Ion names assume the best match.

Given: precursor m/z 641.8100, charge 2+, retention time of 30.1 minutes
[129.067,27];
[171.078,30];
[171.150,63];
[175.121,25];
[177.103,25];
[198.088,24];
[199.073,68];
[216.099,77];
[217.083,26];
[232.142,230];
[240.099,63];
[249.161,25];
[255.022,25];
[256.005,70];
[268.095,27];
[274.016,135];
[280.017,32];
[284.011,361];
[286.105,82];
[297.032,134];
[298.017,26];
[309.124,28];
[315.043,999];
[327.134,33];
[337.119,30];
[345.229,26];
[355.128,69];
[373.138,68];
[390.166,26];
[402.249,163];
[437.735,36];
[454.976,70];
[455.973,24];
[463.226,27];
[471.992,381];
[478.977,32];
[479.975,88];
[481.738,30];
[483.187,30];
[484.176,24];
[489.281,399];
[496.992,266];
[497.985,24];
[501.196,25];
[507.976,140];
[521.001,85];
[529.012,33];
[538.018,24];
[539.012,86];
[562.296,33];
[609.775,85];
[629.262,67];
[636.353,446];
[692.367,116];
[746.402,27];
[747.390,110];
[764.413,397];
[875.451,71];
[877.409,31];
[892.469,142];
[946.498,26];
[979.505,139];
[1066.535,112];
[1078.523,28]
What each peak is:
y1	175.121
y2	232.142
y3	345.229
y4	402.249
y5	489.281
y6	636.353
y7	764.413
y8	892.469
y9	979.505
y10	1066.535
b2	217.083
y7-H2O	746.402
y7-NH3	747.390
y8-NH3	875.451
y8-H2O++	437.735
y9-NH3++	481.738
b2-H2O	199.073
b3-H2O	286.105
b4-H2O	373.138
b5-H2O	501.196
b6-H2O	629.262
internal SQ-H2O	198.088
internal SQ	216.099
internal SSSQ	390.166
Peptide call: Q(deam)SSSQQFSGIGR (confidence 98%)
Modifications: deamidation on Q1
Formula: C52H83N17O21
Precursor error: +8.2 ppm
Share of listed intensity explained: 42%
Cleavages seen: 10 of 11
Protein match: Probable ATP-dependent RNA helicase DDX17 (DDX17, Q92841)
Location: 673-684

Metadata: Derived from Homo sapiens. Fragment ions were generated by HCD.